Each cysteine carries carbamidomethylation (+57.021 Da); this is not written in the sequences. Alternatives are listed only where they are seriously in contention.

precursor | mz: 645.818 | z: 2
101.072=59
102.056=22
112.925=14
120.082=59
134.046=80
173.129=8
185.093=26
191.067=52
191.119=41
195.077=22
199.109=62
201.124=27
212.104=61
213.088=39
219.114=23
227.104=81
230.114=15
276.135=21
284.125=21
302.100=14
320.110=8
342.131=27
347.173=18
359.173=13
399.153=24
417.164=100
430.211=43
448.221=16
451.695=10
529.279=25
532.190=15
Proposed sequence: AFQTVVLDPEGD (confident, 99%)
Calculated monoisotopic mass: 1289.6139 Da; Species: Homo sapiens; Precursor neutral mass: 1289.621 Da; Cleavage: one end was not made by the enzyme
Annotated peaks:
101.072=59 [imm Q]
102.056=22 [imm E]
112.925=14 [unassigned]
120.082=59 [imm F]
134.046=80 [y1]
173.129=8 [int. TV-CO]
185.093=26 [int. DP-CO]
191.067=52 [y2]
191.119=41 [a2]
195.077=22 [unassigned]
199.109=62 [int. PE-CO]
201.124=27 [int. TV]
212.104=61 [int. QT-H2O]
213.088=39 [int. DP]
219.114=23 [b2]
227.104=81 [int. PE]
230.114=15 [int. QT]
276.135=21 [int. FQ]
284.125=21 [int. PEG]
302.100=14 [y3-H2O]
320.110=8 [y3]
342.131=27 [int. DPE]
347.173=18 [b3]
359.173=13 [unassigned]
399.153=24 [y4-H2O]
417.164=100 [y4]
430.211=43 [b4-H2O]
448.221=16 [b4]
451.695=10 [unassigned]
529.279=25 [b5-H2O]
532.190=15 [y5]

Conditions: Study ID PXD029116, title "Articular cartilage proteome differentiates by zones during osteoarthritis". The sample was prepared from Homo sapiens. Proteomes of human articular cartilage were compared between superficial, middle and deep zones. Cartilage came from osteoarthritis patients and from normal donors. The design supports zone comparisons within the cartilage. Sample conditions: material: articular cartilage; extract: deep zone. The proteins underwent trypsin digestion. The mass spectrometer used for acquisition was Q Exactive.